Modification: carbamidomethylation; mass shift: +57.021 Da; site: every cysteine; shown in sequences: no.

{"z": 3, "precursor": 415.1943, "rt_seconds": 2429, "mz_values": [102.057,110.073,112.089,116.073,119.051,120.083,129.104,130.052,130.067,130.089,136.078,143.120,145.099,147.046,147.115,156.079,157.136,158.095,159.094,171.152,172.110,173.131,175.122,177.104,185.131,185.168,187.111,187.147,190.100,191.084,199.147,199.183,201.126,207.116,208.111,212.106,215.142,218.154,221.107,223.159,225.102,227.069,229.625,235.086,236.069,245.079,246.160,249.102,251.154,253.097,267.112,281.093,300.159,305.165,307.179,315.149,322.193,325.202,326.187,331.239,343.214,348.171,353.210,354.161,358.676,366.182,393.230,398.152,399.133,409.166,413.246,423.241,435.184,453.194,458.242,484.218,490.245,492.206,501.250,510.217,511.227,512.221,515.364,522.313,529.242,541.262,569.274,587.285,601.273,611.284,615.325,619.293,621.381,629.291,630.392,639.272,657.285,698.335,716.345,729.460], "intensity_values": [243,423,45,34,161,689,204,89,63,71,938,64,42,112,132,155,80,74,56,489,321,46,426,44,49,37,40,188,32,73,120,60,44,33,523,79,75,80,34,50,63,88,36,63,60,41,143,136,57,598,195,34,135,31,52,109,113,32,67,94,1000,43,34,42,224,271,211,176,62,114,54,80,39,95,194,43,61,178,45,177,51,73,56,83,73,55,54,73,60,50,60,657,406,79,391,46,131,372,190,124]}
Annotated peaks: y1 +R (175.122), y2 +A (246.160), y3 +P (343.214), y3++ (172.110), y4 +D (458.242), y4++ (229.625), y5 +E (587.285), b2 +EH (267.112), b3 +W (453.194), b4 +G (510.217), b5 +F (657.285), y1-NH3 (158.095), y3-H2O (325.202), y3-NH3 (326.187), y5-H2O (569.274), y6-H2O (716.345), y6-H2O++ (358.676), b2-H2O (249.102), b3-H2O (435.184), b4-H2O (492.206), b5-H2O (639.272), a1 (102.057), a5 (629.291), imm H (110.073), imm R-NH3 (112.089), imm F (120.083), imm W (159.094)
Proposed sequence: EHWGFEDPAR
Confidence in the match: 99%
Modified residues: none; Calculated mass: 1242.5418 Da; Precursor mass error: +15.5 ppm; Explained intensity: 36%; Bonds covered: 8 of 9; Precursor neutral mass: 1242.561 Da; Residues the ladder does not order: E1-H2
Likely interfering peptide: VVDALIAK [z=2] - y1 (147.115), b2 (199.147), y2 (218.154), y3 (331.239), y5 (515.364), y6 (630.392), y7 (729.460)

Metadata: The protease used was trypsin. The instrument in this experiment was Q Exactive HF-X; ions were fragmented by HCD.